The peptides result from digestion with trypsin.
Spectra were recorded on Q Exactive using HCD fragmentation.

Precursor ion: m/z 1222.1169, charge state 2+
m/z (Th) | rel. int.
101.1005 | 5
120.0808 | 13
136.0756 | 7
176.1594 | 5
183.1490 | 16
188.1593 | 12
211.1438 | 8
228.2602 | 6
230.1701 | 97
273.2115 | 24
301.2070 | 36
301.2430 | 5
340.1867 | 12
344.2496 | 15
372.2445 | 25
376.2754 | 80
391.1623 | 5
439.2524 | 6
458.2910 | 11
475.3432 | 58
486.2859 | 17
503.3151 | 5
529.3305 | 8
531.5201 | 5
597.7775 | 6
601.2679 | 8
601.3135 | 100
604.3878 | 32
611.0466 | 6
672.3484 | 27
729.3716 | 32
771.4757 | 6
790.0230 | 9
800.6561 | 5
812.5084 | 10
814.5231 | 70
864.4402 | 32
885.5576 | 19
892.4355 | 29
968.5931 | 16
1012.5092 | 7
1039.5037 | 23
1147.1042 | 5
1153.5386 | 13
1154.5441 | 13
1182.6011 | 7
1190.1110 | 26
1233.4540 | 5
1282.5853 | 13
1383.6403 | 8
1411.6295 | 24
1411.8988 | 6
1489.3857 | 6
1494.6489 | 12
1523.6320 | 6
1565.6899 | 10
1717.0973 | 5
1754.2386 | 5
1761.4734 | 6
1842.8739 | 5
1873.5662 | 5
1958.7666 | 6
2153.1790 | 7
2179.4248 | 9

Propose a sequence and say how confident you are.
(+229.16)-AANDAGYFNEEM(+15.99)APIEVK(+229.16)
P(correct): 0.99

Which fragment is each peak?
mz,ion
601.31,b4
230.17,cleaved tag
376.28,y1
814.52,y5
475.34,y2
301.21,b1
864.44,a7
604.39,y3
729.37,b6
892.44,b7
672.35,b5
1190.11,precursor-CH4SO++
372.24,b2
1411.63,b11
273.21,a1
1039.50,b8
885.56,y6
486.29,b3
968.59,y7-CH4SO
183.15,int. PI-CO
344.25,a2
1154.54,b9 iso1
1153.54,b9
1282.59,b10
120.08,F immonium
340.19,int. PIE
458.29,a3
1383.64,a11
211.14,int. PI
136.08,Y immonium
439.25,int. PIEV
391.16,int. FNE

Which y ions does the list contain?
y1, y2, y3, y5 and y6.

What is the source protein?
Acetyl-CoA acyltransferase 2 (ACAA2, A0A5F9C1N1), residues 192 to 209.